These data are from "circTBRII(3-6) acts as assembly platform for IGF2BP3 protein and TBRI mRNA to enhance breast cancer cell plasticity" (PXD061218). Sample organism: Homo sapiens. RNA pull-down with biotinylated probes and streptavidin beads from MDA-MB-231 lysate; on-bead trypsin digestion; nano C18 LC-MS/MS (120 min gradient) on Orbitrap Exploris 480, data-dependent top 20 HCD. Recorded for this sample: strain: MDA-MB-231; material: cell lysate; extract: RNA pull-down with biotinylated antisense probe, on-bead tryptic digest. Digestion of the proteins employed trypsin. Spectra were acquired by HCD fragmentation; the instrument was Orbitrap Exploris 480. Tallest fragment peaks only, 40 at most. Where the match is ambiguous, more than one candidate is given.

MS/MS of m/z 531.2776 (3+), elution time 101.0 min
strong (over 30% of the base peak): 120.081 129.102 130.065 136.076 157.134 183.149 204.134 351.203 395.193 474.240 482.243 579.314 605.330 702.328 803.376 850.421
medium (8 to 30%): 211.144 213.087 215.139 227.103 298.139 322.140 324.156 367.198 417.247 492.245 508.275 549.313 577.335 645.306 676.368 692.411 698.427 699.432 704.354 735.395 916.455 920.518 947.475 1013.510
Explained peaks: 204.134 [y2 +GK], 351.203 [y3 +F], 482.243 [y4 +M], 645.306 [y5 +Y], 702.328 [y6 +G], 803.376 [y7 +T], 916.455 [y8 +I], 1013.510 [y9 +P], 704.354 [y13++], 508.275 [b5], 579.314 [b6 +A], 676.368 [b7 +P], 129.102 [y1-H2O], 157.134 [a2], 183.149 [internal PI-CO], 211.144 [internal PI], 215.139 [internal IT], 227.103 [internal PE], 298.139 [internal PEA], 322.140 [internal TGY], 324.156 [internal PPE], 395.193 [internal APPE], 492.245 [internal PPEAP], 605.330 [internal PPEAPI], 120.081 [imm(F)], 136.076 [imm(Y)]
Candidate peptides:
  IAPPEAPITGYMFGK, 0.99
Modified residues: none
Formula: C75H114N16O20S
Bonds covered: 10 of 14
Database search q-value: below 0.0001
From protein: Poly [ADP-ribose] polymerase 2 (PARP2, Q9UGN5)
Residues: 445-459
Species: Homo sapiens
Measured neutral mass: 1590.811 Da